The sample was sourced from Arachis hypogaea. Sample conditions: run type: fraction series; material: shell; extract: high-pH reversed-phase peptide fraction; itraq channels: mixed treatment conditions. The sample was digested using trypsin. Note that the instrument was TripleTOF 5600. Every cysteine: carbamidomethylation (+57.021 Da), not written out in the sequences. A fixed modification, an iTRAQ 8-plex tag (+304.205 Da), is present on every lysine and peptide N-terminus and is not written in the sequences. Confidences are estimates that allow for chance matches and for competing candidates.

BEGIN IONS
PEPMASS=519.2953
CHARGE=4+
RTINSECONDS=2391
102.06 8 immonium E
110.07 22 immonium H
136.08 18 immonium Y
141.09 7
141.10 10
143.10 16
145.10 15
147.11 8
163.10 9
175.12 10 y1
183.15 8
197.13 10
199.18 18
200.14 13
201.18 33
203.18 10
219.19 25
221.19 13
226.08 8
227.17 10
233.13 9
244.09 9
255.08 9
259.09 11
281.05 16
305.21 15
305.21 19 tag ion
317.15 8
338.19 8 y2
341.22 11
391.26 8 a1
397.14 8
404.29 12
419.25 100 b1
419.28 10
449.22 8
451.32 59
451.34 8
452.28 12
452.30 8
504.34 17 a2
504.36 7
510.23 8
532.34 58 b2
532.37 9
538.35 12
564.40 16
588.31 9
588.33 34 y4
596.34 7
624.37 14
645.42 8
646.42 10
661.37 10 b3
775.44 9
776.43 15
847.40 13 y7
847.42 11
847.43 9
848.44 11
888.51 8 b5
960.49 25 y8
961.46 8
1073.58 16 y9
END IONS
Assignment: NIENILILSGDHLYR
Posterior probability: 0.99
Mods: only the fixed ones
Molecular formula: C86[13C]7H152N25[15N]O27
Intensity explained: 39%
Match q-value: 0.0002
Neutral mass: 2073.152 Da
Order not shown by the fragments: N4-I5, S9-D11, H12-L13